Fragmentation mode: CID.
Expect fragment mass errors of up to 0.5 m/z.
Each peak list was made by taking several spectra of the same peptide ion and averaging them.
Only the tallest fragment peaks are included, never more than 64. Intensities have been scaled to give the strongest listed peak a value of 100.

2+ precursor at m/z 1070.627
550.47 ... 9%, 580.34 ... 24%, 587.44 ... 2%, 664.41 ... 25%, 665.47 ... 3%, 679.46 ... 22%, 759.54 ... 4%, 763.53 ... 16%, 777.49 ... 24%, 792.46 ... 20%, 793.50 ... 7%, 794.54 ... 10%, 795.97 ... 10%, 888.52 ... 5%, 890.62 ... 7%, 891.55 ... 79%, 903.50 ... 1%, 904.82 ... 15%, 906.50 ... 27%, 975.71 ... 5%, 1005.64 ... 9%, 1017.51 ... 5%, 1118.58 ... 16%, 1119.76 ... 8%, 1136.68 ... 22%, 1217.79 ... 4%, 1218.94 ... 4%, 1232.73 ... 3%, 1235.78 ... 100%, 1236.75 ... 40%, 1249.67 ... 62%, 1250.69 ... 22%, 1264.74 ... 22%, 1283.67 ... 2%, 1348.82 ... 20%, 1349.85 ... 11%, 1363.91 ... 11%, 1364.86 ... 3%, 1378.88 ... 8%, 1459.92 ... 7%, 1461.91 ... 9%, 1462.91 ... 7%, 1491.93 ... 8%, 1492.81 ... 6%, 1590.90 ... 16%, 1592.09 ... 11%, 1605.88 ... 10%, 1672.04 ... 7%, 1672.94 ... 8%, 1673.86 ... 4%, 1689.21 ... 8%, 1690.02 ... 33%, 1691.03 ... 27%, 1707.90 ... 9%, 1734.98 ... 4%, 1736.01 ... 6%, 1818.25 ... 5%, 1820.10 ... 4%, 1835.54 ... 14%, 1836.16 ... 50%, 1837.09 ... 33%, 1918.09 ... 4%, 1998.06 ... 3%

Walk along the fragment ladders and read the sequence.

In neutral form, the 2+ precursor at m/z 1070.627 has a mass of 2139.239 Da.

The y-ion series, read from the C-terminus, with a start of 19.018 (water plus a proton):
y2 550.47: +531.45 = possibly K(+304.21) + V (order not shown)
y4 763.53: +213.06 = possibly G + R, or N + V (order not shown)
y6 975.71: +212.18 = possibly D + P, or L/I + V (order not shown)
y8 1235.78: +260.07 = possibly E + M, or F + L/I, or L/I + M(+15.99), or P + Y (order not shown)
y9 1363.91: +128.13 = Q
y11 1605.88: +241.97 = possibly E + L/I, or N + Q (order not shown)
y12 1734.98: +129.10 = E
Spacing between the final y ion and MH+: 405.27 = T with the terminal +304.21

The b-ion series, read from the N-terminus, with a start of 1.007 (one proton):
b(n) 664.41: +663.40 = residues left unassigned
b(n) 777.49: +113.08 = L/I
b(n) 1264.74: +487.25 = residues left unassigned
b(n) 1491.93: +227.19 = possibly A + R, or L/I + N, or Q + V (order not shown)
b(n) 1590.90: +98.97 = V
b(n) 1690.02: +99.12 = V
Step from the last b ion to MH+ less water: 432.22 = K(+304.21)

Given the precursor mass, the b ion at 664.41 and the y ion at 1605.88 break bonds that are 129.04 apart: E
Given the precursor mass, the b ion at 1264.74 and the y ion at 975.71 break bonds that are 99.20 apart: V
Given the precursor mass, the b ion at 1264.74 and the y ion at 763.53 break bonds that are 112.98 apart: L/I
Given the precursor mass, the b ion at 1491.93 and the y ion at 763.53 break bonds that are 114.21 apart: N

Combined: (itraq8)-TEELQ(260.07 Da)VLNVVK(itraq8). These steps give only the mass of each gap. I and L are not distinguished.

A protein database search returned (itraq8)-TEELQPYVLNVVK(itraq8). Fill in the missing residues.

260.07: PY, 260.116 by calculation
The whole peptide comes to 2139.240 Da, against 2139.239 measured.

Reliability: almost certain, 99%
Peak assignments:
ion	m/z
y2	550.47
b3	664.41
b3 iso1	665.47
b4-H2O	759.54
y4	763.53
b4	777.49
y11-H2O^2+	794.54
b5-NH3	888.52
y6	975.71
y8-H2O	1217.79
y8-H2O iso1	1218.94
y8	1235.78
y8 iso1	1236.75
b8	1264.74
y9	1363.91
y9 iso1	1364.86
y10-NH3	1459.92
b10	1491.93
b10 iso1	1492.81
b11	1590.90
b11 iso1	1592.09
y11	1605.88
b12-H2O	1672.04
b12-NH3	1672.94
b12-NH3 iso1	1673.86
b12	1690.02
b12 iso1	1691.03
y12	1734.98